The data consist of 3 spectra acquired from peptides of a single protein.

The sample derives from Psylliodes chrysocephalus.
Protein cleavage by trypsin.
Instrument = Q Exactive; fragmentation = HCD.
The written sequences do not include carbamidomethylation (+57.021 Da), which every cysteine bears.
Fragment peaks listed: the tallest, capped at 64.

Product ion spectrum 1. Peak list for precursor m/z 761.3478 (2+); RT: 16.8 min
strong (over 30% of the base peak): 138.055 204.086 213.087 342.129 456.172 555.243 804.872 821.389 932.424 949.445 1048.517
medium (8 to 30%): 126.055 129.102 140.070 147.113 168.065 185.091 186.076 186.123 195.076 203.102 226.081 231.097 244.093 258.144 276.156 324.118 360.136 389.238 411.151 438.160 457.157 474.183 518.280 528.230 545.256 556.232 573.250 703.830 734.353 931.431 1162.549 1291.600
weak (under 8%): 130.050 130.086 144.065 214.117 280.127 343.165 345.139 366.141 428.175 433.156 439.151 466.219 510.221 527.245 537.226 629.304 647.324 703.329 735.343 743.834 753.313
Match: ETENVQSSEEIEK (confidence 0.99)
Matched peaks: 129.102 is y1-H2O, 130.086 is y1-NH3, 147.113 is y1, 186.123 is int(NV-CO), 203.102 is a2, 213.087 is b2-H2O, 214.117 is int(NV), 226.081 is int(EN-H2O), 231.097 is b2, 244.093 is int(EN), 258.144 is y2-H2O, 276.156 is y2, 342.129 is b3-H2O, 345.139 is int(TEN), 360.136 is b3, 389.238 is y3, 433.156 is int(SSEE), 456.172 is b4-H2O, 457.157 is b4-NH3, 466.219 is y8-H2O 2+, 474.183 is b4, 518.280 is y4, 545.256 is a5, 555.243 is b5-H2O, 556.232 is b5-NH3, 573.250 is b5, 629.304 is y5-H2O, 647.324 is y5, 734.353 is y6, 821.389 is y7, 931.431 is y8-H2O, 932.424 is y8-NH3, 949.445 is y8, 1048.517 is y9, 1162.549 is y10, 1291.600 is y11

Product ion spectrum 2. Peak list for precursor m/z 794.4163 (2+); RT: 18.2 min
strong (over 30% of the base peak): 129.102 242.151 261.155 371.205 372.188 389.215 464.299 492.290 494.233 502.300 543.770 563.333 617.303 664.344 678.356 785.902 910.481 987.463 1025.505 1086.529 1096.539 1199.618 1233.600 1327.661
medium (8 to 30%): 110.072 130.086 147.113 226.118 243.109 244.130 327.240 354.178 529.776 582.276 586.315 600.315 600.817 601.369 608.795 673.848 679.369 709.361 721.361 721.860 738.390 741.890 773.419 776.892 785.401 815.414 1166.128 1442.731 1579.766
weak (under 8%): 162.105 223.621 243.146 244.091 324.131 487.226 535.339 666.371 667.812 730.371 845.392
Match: LGAIHADHGDVIQNK (confidence 0.99)
Matched peaks: 110.072 is imm H, 129.102 is y1-H2O, 130.086 is y1-NH3, 147.113 is y1, 242.151 is b3, 243.109 is int(QN), 243.146 is y2-H2O, 244.130 is y2-NH3, 261.155 is y2, 324.131 is int(HAD), 371.205 is y3-H2O, 372.188 is y3-NH3, 389.215 is y3, 464.299 is a5, 492.290 is b5, 494.233 is b10 2+, 502.300 is y4, 535.339 is a6, 543.770 is b11 2+, 563.333 is b6, 600.315 is b12 2+, 600.817 is b12 2+ 13C, 601.369 is y5, 608.795 is y11-NH3 2+, 617.303 is y11 2+, 664.344 is b13 2+, 673.848 is y12 2+, 678.356 is b7, 709.361 is y13 2+, 721.361 is b14 2+, 773.419 is y7, 785.401 is precursor-H2O 2+, 785.902 is precursor-NH3 2+, 815.414 is b8, 910.481 is y8, 987.463 is b10, 1025.505 is y9, 1086.529 is b11, 1096.539 is y10, 1199.618 is b12, 1233.600 is y11, 1327.661 is b13

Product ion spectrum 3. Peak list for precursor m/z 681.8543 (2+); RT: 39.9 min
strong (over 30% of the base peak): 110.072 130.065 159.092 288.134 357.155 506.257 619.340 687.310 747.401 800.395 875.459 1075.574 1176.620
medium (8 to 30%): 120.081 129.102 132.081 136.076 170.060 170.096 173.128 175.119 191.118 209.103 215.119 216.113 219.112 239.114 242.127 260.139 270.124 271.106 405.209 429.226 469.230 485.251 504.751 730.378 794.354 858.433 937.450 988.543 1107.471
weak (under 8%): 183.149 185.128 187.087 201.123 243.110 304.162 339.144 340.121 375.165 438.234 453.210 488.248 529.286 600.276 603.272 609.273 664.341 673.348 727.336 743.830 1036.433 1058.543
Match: WTSLQQLTTER (confidence 0.99)
Matched peaks: 159.092 is imm W, 173.128 is int(SL-CO), 175.119 is y1, 201.123 is int(SL), 260.139 is a2, 270.124 is b2-H2O, 288.134 is b2, 304.162 is y2, 357.155 is b3-H2O, 375.165 is b3, 405.209 is y3, 429.226 is y7-H2O 2+, 438.234 is y7 2+, 488.248 is b4, 506.257 is y4, 529.286 is y9-H2O 2+, 619.340 is y5, 727.336 is b6-NH3, 730.378 is y6-NH3, 747.401 is y6, 858.433 is y7-NH3, 875.459 is y7, 988.543 is y8, 1058.543 is y9-NH3, 1075.574 is y9, 1176.620 is y10
Probable second peptide in the scan: AFTHTAEYDAHISDYFR [z=3] - 219.112 is b2, 485.251 is y3, 600.276 is y4, 687.310 is y5, 800.395 is y6, 937.450 is y7, 1036.433 is b9, 1107.471 is b10

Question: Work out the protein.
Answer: Spectrin alpha chain (PSYICH_LOCUS6512, A0A9P0G8J2).